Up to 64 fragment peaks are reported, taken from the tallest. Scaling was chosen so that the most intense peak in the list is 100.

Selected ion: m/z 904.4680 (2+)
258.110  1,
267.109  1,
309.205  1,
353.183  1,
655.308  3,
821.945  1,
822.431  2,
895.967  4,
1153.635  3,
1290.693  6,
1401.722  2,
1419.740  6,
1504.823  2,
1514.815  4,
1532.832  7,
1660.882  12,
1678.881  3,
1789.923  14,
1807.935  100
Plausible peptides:
1. ELQEGARQKLHELQE (prob. 90%)
PTMs: none
Formula: C76H126N24O27
Monoisotopic mass: 1806.9224 Da
Matched intensity: 91%
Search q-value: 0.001
Species: Homo sapiens
Precursor neutral mass: 1806.921 Da
What each peak is:
mz,ion
655.308,y5
1678.881,y14
1153.635,b10
1290.693,b11
1419.740,b12
1532.832,b13
1660.882,b14
258.110,y2-H2O
353.183,b3-H2O
1401.722,b12-H2O
1514.815,b13-H2O
821.945,b14-H2O²⁺
822.431,b14-NH3²⁺
1504.823,a13
895.967,precursor-NH3²⁺
1807.935,precursor

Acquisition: The analysed material came from Homo sapiens. The peptides were measured without protease digestion. Mass spectrometer: Q Exactive.